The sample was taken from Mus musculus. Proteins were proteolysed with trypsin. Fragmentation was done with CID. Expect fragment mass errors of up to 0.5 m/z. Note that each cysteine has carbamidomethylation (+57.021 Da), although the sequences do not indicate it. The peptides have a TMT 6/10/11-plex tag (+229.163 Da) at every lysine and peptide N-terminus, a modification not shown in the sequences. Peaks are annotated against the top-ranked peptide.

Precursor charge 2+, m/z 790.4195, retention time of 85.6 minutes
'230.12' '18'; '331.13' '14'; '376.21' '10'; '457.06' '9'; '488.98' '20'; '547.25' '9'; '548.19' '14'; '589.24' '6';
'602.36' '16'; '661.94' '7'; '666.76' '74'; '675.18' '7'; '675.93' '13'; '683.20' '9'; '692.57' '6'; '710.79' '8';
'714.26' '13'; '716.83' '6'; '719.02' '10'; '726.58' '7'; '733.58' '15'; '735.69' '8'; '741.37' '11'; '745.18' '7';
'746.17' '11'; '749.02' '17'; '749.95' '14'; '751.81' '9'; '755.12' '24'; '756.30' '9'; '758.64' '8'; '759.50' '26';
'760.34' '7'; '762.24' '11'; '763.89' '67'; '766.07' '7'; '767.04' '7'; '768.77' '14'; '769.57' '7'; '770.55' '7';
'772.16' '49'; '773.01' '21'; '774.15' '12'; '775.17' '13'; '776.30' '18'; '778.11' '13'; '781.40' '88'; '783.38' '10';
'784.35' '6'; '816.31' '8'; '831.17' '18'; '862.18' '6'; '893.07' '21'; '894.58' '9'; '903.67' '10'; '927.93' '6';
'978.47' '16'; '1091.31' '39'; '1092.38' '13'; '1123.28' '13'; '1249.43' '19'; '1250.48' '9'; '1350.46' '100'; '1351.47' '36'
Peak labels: 230.12: y2 | 331.13: y3 | 488.98: y5 | 749.02: y7 | 1123.28: y11 | 457.06: b2 | 831.17: b6 | 978.47: b7 | 1091.31: b8 | 1249.43: b10 | 1350.46: b11 | 781.40: precursor-H2O^2+ | 1092.38: b8 M+1 | 1250.48: b10 M+1 | 1351.47: b11 M+1
Best match: LNPGGYFIGTTPN
Certainty: 98%
Mods: only the fixed ones
Chemical formula: C70[13C]4H111N16[15N]O21
Bond coverage: 6 of 12
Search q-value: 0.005
Species: Mus musculus
Neutral mass: 1578.824 Da
Termini: one end was not made by the enzyme